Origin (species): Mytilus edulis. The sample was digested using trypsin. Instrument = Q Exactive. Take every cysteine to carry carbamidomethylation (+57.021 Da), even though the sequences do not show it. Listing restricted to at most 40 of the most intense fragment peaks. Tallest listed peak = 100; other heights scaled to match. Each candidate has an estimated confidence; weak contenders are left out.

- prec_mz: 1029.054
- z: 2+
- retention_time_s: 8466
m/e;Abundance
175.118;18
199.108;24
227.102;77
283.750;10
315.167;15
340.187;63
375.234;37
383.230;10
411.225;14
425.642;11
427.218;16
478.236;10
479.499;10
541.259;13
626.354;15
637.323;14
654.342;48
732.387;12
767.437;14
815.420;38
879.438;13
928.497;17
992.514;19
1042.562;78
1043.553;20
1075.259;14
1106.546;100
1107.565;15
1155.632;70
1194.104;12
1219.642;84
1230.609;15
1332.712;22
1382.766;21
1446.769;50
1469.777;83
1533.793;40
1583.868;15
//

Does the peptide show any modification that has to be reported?
Yes. To be listed: oxidation on M12.

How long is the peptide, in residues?
The peptide has 18 residues.

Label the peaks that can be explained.
ion	m/z
y1 +R	175.118
y3 +IS	375.234
y6 +ELD	732.387
y7 +M(+15.99)	879.438
y8 +L	992.514
y9 +N	1106.546
y10 +I	1219.642
y11 +L	1332.712
y12 +N	1446.769
y13 +S	1533.793
b4	411.225
y10-CH4SO	1155.632
y12-CH4SO	1382.766
y14-NH3++	815.420
a4	383.230
int. ISN	315.167
int. PEI	340.187
int. PEIS	427.218
int. PEISN	541.259
int. PEISNL	654.342

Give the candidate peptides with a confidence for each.
1. IAPEISNLINLM(+15.99)ELDISR, 0.99

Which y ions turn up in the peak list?
y1, y3, y6, y7, y8, y9, y10, y11, y12 and y13.